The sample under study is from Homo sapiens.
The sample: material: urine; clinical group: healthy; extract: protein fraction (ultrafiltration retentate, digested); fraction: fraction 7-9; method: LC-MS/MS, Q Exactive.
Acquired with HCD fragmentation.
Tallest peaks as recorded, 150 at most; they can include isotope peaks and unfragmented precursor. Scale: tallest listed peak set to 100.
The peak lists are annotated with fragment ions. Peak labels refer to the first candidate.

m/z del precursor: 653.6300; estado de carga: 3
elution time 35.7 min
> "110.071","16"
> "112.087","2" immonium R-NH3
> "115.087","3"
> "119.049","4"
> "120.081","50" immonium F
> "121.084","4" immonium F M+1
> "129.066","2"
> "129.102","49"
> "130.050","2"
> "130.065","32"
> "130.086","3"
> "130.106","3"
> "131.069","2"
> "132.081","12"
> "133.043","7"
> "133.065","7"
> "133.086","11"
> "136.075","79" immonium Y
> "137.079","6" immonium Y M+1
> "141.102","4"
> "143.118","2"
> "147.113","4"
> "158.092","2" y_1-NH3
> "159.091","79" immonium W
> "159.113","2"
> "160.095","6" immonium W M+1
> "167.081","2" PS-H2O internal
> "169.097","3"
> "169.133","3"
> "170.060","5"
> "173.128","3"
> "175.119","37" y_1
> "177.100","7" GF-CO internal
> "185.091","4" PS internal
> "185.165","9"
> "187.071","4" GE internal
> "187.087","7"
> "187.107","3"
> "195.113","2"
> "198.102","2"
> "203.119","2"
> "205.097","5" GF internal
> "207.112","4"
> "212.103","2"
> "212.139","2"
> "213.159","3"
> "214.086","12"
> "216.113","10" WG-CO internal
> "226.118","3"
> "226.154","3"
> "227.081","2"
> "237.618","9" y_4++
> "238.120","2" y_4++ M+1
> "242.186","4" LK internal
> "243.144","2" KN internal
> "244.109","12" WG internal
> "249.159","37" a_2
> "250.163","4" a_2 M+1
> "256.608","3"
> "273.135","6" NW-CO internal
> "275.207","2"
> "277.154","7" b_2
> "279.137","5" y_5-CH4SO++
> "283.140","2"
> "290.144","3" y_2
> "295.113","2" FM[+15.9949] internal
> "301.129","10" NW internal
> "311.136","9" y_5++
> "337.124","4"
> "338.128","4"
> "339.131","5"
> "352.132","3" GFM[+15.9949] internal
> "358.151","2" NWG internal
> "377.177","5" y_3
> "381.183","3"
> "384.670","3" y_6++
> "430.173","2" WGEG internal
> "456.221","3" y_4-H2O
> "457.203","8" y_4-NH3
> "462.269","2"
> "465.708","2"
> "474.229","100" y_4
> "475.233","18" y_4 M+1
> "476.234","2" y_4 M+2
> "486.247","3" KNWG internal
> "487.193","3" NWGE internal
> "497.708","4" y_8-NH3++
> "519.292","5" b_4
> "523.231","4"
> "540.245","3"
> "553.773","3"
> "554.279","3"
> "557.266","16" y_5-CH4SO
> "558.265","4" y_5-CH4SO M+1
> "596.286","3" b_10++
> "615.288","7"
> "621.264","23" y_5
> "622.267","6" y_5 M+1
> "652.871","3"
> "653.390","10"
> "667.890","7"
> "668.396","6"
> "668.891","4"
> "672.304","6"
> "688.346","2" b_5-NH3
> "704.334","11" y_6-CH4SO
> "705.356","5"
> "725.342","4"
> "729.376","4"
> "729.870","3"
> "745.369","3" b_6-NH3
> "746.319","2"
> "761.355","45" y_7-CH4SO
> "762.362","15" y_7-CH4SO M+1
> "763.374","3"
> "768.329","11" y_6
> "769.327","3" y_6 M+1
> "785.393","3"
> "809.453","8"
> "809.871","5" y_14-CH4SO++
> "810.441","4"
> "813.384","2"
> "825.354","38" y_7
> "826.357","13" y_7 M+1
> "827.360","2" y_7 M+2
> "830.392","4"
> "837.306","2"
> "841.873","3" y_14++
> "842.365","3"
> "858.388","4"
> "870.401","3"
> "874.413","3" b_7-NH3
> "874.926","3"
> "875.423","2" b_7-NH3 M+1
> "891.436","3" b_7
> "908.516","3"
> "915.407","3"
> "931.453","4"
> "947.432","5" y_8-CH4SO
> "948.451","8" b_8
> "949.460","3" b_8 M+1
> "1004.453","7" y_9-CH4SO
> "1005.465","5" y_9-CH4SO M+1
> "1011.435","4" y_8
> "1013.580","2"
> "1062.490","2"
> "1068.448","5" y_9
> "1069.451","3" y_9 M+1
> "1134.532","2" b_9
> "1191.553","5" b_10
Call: YLKNWGEGWGFM[+15.9949]PSDR (prob. 90%)
Modified residues: oxidation on M12; Explained intensity: 68%; Measured neutral mass: 1957.868 Da